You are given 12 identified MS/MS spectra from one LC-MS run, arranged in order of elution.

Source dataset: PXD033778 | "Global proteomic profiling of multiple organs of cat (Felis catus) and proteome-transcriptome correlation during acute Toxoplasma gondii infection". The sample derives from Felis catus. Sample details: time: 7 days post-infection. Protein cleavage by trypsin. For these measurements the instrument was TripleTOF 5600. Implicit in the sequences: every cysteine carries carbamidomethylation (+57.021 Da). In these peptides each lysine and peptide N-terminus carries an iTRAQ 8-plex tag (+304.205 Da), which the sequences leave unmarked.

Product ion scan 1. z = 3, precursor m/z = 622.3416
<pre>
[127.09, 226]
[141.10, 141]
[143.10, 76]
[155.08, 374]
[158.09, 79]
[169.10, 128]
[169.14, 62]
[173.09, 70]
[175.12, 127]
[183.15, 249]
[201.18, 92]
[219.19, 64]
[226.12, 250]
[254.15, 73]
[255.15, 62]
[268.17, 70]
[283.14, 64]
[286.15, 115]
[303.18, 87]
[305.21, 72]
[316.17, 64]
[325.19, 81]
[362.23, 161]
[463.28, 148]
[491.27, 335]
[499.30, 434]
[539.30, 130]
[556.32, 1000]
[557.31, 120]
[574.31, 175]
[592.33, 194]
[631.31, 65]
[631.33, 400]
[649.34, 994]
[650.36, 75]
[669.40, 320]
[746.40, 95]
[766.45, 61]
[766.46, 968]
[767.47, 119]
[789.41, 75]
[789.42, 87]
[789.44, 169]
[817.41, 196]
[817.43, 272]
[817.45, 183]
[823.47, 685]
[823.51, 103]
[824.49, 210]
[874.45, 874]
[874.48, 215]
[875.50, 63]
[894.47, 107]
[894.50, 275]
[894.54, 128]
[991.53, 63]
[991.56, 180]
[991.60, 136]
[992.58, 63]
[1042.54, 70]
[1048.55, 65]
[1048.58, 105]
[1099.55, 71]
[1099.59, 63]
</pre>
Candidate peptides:
* GETGPAGPAGPIGPVGAR: 0.99
Mass error: -4.3 ppm; Bonds covered: 15 of 17
Fragment matches: 127.09 = internal-GP-CO | 141.10 = internal-PA-CO | 155.08 = internal-GP | 158.09 = y1-NH3 | 169.10 = internal-PA | 175.12 = y1 | 226.12 = internal-GPA | 268.17 = internal-GPI | 286.15 = y3-NH3 | 303.18 = y3 | 305.21 = tag ion | 362.23 = b1 | 463.28 = a2 | 491.27 = b2 | 499.30 = y5 | 539.30 = y6-NH3 | 556.32 = y6 | 574.31 = b3-H2O | 592.33 = b3 | 631.33 = b4-H2O | 649.34 = b4 | 669.40 = y7 | 746.40 = b5 | 766.46 = y8 | 789.44 = a6 | 817.43 = b6 | 823.47 = y9 | 874.45 = b7 | 894.50 = y10 | 991.56 = y11 | 1042.54 = b9 | 1048.58 = y12 | 1099.55 = b10

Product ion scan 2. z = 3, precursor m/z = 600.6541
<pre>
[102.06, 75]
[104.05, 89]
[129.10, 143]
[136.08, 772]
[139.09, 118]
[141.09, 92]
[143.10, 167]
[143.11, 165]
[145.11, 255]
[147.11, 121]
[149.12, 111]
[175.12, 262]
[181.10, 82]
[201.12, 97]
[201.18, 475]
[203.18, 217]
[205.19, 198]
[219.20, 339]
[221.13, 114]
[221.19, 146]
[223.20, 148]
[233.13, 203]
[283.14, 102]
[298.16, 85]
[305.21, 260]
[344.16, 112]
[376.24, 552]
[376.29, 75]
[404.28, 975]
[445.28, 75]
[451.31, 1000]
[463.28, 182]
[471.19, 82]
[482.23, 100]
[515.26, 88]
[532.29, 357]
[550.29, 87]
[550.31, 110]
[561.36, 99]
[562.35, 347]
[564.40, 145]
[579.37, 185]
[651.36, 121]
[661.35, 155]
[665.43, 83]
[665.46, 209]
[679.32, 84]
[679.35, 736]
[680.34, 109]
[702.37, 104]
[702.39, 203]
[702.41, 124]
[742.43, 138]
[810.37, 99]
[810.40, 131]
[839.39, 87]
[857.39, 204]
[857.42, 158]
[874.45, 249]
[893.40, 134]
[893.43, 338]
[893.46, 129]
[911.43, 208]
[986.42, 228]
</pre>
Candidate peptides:
* ASSEMTFYQK: 0.90
Mass error: +1.1 ppm; Bonds covered: 9 of 9
Fragment matches: 104.05 = M immonium | 136.08 = Y immonium | 305.21 = tag ion | 376.24 = b1 | 445.28 = b2-H2O | 451.31 = y1 | 463.28 = b2 | 550.31 = b3 | 561.36 = y2-H2O | 562.35 = y2-NH3 | 579.37 = y2 | 651.36 = a4 | 661.35 = b4-H2O | 679.35 = b4 | 742.43 = y3 | 810.40 = b5 | 893.43 = b6-H2O | 911.43 = b6

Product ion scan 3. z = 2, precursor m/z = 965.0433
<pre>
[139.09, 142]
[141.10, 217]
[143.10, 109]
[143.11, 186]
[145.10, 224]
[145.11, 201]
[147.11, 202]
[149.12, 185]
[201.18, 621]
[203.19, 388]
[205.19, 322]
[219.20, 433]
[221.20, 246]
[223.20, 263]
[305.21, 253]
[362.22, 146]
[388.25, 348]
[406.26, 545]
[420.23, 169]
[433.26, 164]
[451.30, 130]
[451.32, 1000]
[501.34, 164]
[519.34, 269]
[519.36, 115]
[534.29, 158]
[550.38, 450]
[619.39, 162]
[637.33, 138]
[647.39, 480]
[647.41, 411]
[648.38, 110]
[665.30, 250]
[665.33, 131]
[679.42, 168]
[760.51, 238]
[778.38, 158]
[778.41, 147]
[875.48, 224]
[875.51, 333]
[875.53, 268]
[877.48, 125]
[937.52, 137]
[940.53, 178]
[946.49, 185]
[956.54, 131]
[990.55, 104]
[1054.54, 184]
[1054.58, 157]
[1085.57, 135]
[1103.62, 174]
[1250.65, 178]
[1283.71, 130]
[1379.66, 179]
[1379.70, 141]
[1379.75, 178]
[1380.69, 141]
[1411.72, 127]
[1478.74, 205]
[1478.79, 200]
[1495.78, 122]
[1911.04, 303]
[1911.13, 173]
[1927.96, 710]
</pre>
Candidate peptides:
* TLQLDNNFEVK: 0.99
Mass error: -5.6 ppm; Bonds covered: 9 of 10
Fragment matches: 305.21 = tag ion | 406.26 = b1 | 451.32 = y1 | 501.34 = b2-H2O | 519.34 = b2 | 647.41 = b3 | 679.42 = y3 | 875.51 = b5 | 940.53 = y5 | 956.54 = precursor-NH3^2+ | 1054.58 = y6 | 1085.57 = b7-H2O | 1103.62 = b7 | 1250.65 = b8 | 1379.70 = b9 | 1478.79 = b10

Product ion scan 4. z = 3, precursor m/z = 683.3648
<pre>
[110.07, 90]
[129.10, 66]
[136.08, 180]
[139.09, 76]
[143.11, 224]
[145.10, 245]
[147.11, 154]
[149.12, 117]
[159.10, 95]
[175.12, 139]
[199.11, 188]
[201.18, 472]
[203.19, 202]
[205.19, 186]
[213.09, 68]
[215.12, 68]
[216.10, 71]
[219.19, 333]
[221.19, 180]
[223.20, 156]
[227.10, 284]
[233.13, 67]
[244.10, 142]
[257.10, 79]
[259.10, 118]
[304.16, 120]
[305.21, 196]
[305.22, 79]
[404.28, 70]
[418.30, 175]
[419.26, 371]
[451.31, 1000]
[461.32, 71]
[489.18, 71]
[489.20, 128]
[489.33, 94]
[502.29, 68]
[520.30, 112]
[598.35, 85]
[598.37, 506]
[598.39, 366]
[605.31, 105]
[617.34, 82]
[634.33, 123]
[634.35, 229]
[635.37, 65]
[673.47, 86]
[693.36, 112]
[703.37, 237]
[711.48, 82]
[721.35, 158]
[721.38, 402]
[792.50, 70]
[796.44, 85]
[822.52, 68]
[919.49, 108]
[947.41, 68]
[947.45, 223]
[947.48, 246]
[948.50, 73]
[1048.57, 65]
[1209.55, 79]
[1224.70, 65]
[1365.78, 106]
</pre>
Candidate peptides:
* NTNSPEFDQLFK: 0.99
Mass error: -5.4 ppm; Bonds covered: 9 of 11
Fragment matches: 419.26 = b1 | 451.31 = y1 | 502.29 = b2-H2O | 520.30 = b2 | 598.39 = y2 | 634.35 = b3 | 703.37 = b4-H2O | 711.48 = y3 | 721.38 = b4 | 947.48 = b6 | 1209.55 = b8

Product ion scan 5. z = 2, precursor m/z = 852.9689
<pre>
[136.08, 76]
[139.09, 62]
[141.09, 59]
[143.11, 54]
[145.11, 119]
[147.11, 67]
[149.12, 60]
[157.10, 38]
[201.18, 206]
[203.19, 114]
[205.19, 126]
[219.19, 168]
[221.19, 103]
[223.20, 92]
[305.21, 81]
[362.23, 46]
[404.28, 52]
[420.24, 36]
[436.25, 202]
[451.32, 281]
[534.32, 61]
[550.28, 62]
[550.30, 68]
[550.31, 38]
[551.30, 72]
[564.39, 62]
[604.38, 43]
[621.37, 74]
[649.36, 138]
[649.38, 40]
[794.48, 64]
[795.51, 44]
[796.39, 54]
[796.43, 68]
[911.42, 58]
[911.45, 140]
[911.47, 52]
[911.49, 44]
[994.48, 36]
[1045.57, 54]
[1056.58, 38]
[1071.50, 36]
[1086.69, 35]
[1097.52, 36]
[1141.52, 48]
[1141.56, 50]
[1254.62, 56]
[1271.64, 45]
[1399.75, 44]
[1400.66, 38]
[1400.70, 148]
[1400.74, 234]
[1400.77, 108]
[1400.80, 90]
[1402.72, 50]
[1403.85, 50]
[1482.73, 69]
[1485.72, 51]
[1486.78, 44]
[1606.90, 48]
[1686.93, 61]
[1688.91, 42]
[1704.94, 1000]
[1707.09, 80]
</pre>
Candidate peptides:
* MNVFDTELK: 0.99
Mass error: -8.5 ppm; Bonds covered: 7 of 8
Fragment matches: 305.21 = tag ion | 436.25 = b1 | 451.32 = y1 | 550.30 = b2 | 564.39 = y2 | 621.37 = a3 | 649.36 = b3 | 794.48 = y4 | 796.43 = b4 | 911.47 = b5 | 994.48 = b6-H2O | 1056.58 = y6 | 1141.56 = b7 | 1254.62 = b8 | 1704.94 = precursor

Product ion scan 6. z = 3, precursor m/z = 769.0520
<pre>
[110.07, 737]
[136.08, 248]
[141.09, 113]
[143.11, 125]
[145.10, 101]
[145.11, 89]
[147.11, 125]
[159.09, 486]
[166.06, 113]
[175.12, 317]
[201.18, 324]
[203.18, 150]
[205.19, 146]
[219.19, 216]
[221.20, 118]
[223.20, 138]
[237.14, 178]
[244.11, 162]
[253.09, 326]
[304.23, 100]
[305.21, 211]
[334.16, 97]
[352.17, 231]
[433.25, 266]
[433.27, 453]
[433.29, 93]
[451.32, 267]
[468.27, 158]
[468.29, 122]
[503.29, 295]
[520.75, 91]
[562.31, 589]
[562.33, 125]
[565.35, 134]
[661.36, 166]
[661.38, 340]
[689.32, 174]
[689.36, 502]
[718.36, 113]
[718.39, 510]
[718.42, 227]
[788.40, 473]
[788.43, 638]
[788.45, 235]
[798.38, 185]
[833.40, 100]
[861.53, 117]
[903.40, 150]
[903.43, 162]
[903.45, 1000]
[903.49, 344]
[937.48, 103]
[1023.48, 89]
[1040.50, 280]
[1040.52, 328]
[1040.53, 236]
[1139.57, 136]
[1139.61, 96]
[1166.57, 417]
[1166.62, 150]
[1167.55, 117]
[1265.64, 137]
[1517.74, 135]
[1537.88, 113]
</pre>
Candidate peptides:
* QEVGWFDVHDVGELNTR: 0.99
Mass error: -4.3 ppm; Bonds covered: 11 of 16
Fragment matches: 110.07 = H immonium | 159.09 = W immonium | 175.12 = y1 | 253.09 = internal-HD | 305.21 = tag ion | 433.27 = b1 | 503.29 = y4 | 520.75 = y9^2+ | 562.31 = b2 | 661.38 = b3 | 689.36 = y6 | 718.39 = b4 | 788.43 = y7 | 903.45 = y8 | 1023.48 = y9-NH3 | 1040.52 = y9 | 1139.57 = y10 | 1166.57 = b7 | 1265.64 = b8 | 1517.74 = b10

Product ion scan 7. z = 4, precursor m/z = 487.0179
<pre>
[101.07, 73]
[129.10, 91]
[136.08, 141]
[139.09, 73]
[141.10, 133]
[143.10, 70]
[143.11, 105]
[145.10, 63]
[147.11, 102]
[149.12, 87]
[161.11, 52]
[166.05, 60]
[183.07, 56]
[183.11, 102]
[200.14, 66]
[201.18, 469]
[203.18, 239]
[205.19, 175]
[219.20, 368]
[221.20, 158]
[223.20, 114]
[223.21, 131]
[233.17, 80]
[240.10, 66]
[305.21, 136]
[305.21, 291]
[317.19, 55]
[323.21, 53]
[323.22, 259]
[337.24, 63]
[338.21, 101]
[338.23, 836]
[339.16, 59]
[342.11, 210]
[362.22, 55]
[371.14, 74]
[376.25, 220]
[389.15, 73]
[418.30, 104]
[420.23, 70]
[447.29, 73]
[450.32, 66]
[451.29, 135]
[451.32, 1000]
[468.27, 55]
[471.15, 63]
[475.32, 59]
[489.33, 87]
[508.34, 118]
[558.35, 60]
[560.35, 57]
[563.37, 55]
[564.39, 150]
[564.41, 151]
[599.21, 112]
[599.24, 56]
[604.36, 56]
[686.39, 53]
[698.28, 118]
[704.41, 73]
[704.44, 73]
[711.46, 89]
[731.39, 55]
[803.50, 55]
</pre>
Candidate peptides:
* IGEQAEAMFGVGK: 0.90
Mass error: -9.0 ppm; Bonds covered: 5 of 12
Fragment matches: 305.21 = tag ion | 418.30 = b1 | 451.32 = y1 | 475.32 = b2 | 508.34 = y2 | 604.36 = b3

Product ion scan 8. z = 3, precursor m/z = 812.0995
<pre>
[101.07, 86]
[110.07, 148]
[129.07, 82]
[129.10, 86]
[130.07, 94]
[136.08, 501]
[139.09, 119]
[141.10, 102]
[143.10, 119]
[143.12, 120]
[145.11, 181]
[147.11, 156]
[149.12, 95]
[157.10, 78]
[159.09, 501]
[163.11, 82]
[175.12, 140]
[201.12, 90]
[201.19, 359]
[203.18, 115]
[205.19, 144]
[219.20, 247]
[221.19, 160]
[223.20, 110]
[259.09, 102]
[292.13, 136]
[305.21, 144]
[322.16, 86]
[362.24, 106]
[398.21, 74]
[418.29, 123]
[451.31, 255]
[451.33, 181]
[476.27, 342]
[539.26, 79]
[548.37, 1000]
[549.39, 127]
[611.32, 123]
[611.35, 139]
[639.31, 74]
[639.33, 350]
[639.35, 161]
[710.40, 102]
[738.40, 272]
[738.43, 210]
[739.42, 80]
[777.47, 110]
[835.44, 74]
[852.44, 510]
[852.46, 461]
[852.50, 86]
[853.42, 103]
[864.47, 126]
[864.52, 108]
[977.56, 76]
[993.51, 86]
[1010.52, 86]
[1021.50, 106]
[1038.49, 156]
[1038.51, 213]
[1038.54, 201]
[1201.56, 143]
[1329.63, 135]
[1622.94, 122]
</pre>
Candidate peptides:
* GNYVNWYQQLSGTAPK: 0.99
Mass error: -5.6 ppm; Bonds covered: 12 of 15
Fragment matches: 136.08 = Y immonium | 159.09 = W immonium | 201.12 = internal-LS | 292.13 = internal-YQ | 362.24 = b1 | 451.31 = y1 | 476.27 = b2 | 548.37 = y2 | 611.35 = a3 | 639.33 = b3 | 710.40 = a4 | 738.40 = b4 | 777.47 = y5 | 852.46 = b5 | 864.52 = y6 | 1021.50 = b6-NH3 | 1038.54 = b6 | 1201.56 = b7 | 1329.63 = b8

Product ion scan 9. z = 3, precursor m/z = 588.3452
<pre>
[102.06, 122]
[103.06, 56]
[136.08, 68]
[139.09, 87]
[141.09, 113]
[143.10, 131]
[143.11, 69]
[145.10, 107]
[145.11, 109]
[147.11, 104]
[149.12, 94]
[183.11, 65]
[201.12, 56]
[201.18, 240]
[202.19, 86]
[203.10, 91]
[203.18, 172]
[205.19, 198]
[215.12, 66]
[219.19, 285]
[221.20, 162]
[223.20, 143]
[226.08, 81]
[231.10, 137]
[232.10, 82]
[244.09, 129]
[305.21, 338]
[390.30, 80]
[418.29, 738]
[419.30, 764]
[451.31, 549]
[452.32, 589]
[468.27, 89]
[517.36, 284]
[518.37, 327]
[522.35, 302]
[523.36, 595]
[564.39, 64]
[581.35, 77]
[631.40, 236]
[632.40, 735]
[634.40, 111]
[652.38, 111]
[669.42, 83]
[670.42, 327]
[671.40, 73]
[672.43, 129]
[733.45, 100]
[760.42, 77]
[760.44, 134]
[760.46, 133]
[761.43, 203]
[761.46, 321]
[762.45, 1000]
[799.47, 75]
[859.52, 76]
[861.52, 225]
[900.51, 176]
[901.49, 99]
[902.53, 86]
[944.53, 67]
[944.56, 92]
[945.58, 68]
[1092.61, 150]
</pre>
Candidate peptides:
* WASLVTAAHAK: 0.85
Mass error: -12.1 ppm; Bonds covered: 4 of 10
Fragment matches: 305.21 = tag ion | 451.31 = y1 | 522.35 = y2 | 762.45 = b4 | 861.52 = b5 | 902.53 = y6 | 944.56 = b6-H2O

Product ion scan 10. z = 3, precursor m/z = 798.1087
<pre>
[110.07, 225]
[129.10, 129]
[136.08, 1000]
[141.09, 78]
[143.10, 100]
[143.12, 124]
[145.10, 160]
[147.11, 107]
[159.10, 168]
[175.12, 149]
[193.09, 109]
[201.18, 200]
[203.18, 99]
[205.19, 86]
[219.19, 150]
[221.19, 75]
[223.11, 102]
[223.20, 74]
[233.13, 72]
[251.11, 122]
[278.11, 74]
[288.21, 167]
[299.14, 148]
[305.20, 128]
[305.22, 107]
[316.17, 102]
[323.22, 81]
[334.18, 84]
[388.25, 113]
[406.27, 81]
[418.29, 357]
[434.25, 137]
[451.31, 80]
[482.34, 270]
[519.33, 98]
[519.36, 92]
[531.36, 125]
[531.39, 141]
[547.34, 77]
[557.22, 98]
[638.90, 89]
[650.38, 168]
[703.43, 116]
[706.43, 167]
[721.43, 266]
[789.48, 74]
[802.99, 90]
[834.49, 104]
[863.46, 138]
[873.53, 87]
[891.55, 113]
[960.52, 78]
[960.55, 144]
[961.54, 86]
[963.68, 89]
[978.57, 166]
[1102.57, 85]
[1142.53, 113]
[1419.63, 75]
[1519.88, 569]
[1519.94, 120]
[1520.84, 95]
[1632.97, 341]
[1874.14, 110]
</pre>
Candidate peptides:
* ILKPTDENLLQYYSS: 0.99
Mass error: -4.4 ppm; Bonds covered: 9 of 14
Fragment matches: 136.08 = Y immonium | 418.29 = b1 | 482.34 = b3^2+ | 531.39 = b2 | 557.22 = internal-PTDEN | 638.90 = b6^2+ | 703.43 = b7^2+ | 873.53 = b10^2+ | 963.68 = b3 | 1519.88 = b8 | 1632.97 = b9 | 1874.14 = b11

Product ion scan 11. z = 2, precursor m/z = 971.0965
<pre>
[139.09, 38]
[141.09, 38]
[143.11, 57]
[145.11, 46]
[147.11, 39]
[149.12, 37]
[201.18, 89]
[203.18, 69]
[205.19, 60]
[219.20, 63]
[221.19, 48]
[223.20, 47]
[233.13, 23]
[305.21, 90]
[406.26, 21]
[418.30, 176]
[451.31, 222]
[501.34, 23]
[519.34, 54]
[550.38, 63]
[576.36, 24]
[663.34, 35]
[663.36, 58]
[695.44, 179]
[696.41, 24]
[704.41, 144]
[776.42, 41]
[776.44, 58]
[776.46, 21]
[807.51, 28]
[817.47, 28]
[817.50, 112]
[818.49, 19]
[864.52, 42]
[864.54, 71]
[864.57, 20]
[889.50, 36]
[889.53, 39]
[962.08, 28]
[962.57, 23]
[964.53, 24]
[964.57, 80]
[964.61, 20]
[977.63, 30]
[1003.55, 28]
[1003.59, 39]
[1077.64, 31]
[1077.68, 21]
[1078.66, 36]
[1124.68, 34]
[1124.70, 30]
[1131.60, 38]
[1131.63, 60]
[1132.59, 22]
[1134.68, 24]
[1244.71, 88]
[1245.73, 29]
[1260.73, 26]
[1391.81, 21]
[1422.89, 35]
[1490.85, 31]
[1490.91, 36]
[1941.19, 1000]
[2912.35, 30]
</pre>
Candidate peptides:
* LTGQLFLGGSIVK: 0.99
Mass error: -7.0 ppm; Bonds covered: 10 of 12
Fragment matches: 305.21 = tag ion | 418.30 = b1 | 451.31 = y1 | 501.34 = b2-H2O | 519.34 = b2 | 550.38 = y2 | 576.36 = b3 | 704.41 = b4 | 807.51 = y5 | 817.50 = b5 | 864.54 = y6 | 962.08 = precursor-H2O^2+ | 962.57 = precursor-NH3^2+ | 964.57 = b6 | 977.63 = y7 | 1077.64 = b7 | 1124.70 = y8 | 1134.68 = b8 | 1260.73 = b10-H2O | 1391.81 = b11 | 1422.89 = y11 | 1490.91 = b12 | 1941.19 = precursor

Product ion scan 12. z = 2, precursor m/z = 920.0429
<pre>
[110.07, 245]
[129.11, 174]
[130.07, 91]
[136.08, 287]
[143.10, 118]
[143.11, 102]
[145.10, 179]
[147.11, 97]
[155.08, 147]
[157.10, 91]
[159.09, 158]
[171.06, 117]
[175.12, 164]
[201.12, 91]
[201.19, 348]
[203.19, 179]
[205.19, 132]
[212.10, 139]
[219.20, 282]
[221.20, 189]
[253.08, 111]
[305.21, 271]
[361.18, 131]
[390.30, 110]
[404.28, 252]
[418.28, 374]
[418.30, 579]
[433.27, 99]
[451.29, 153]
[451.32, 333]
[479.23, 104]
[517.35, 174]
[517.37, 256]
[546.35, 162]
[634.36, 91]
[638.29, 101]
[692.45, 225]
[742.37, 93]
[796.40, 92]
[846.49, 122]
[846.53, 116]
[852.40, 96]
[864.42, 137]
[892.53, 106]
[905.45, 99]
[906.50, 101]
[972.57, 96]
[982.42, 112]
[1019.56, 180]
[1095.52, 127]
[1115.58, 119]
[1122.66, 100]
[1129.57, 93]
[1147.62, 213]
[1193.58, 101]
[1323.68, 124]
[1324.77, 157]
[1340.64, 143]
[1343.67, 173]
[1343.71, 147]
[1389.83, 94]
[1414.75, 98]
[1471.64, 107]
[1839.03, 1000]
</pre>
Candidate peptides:
* LVSELWDAGIK: 0.98
Mass error: -2.8 ppm; Bonds covered: 5 of 10
Fragment matches: 159.09 = W immonium | 305.21 = tag ion | 390.30 = a1 | 418.30 = b1 | 451.32 = y1 | 517.37 = b2 | 692.45 = y4 | 846.53 = b5 | 1147.62 = b7